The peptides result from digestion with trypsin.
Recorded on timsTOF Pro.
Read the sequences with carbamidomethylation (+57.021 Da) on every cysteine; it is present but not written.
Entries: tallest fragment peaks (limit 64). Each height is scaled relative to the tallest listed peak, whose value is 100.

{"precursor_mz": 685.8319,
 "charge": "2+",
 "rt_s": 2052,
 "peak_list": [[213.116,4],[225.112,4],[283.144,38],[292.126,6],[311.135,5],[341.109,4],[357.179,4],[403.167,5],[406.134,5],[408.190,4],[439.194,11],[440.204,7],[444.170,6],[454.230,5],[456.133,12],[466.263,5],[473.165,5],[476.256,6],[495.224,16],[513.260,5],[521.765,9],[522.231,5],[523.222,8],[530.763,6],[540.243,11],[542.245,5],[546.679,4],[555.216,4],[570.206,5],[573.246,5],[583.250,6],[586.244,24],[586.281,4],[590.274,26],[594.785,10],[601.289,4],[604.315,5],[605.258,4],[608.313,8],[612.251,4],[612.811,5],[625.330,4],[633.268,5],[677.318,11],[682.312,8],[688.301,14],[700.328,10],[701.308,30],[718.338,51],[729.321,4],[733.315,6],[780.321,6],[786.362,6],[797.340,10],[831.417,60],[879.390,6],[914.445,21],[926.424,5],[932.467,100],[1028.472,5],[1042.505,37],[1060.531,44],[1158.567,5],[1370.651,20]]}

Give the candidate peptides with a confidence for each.
FYQTLQDNDVK (confidence 99%)

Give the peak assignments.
[(590.27, "y5"), (718.34, "y6"), (831.42, "y7"), (932.47, "y8"), (1060.53, "y9"), (530.76, "y9++"), (311.14, "b2"), (439.19, "b3"), (540.24, "b4"), (573.25, "y5-NH3"), (700.33, "y6-H2O"), (701.31, "y6-NH3"), (914.45, "y8-H2O"), (1042.51, "y9-H2O"), (521.77, "y9-H2O++"), (522.23, "b4-H2O"), (523.22, "b4-NH3"), (879.39, "b7-NH3"), (283.14, "a2"), (677.32, "p-NH3++"), (1370.65, "p"), (292.13, "YQ internal"), (444.17, "DNDV internal")]

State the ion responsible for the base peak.
At m/z 932.467: y8, corresponding to the last 8 residues (TLQDNDVK), charge 1+.